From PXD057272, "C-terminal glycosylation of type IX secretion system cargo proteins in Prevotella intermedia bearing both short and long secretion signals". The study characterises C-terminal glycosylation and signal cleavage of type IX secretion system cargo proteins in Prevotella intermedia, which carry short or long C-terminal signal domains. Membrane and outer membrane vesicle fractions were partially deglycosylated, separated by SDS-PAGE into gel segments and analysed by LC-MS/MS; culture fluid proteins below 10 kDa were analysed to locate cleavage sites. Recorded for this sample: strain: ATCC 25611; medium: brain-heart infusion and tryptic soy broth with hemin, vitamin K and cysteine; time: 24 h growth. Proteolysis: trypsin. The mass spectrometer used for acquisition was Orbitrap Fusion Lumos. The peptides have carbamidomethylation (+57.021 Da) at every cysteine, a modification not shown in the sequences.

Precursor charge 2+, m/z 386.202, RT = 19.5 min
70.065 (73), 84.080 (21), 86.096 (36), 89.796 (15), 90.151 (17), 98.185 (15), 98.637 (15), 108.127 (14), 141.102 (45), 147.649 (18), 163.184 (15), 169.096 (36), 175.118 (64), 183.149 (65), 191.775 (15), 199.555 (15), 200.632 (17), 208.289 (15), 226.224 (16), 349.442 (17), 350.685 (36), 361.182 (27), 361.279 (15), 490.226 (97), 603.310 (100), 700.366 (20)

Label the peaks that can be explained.
m/z 70.065: imm(P)
m/z 86.096: imm(L/I)
m/z 141.102: a2
m/z 169.096: b2
m/z 175.118: y1
m/z 350.685: y6^2+
m/z 361.182: y3
m/z 490.226: y4
m/z 603.310: y5
m/z 700.366: y6

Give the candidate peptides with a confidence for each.
APIEADR, 99%

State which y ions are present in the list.
y1, y3, y4, y5 and y6.